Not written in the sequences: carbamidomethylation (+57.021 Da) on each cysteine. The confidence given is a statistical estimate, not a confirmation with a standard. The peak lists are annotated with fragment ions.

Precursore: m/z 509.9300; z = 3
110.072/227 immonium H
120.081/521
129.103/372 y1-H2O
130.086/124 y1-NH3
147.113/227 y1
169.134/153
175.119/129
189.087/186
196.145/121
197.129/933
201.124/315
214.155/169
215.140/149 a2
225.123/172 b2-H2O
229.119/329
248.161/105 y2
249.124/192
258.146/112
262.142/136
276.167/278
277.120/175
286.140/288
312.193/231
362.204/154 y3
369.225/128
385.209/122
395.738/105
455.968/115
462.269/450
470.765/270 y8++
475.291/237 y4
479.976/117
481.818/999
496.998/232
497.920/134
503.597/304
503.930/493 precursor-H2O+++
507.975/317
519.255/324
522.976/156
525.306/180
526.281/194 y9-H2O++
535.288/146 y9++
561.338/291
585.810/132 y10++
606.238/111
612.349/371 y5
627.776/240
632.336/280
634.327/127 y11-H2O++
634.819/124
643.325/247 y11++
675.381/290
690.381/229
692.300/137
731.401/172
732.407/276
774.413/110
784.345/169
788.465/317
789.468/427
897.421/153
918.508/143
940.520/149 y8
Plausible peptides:
1) Q[Deamidated]LDTETNLHLNTK: 0.75
2) QLDTETNLHLNTK as its M+1 isotope: 0.25
Protein: Nucleoprotein TPR (TPR, P12270) | Protein positions: 879-891

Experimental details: The origin of the sample is Homo sapiens. Digestion was done with trypsin. Tandem mass spectra were obtained by HCD.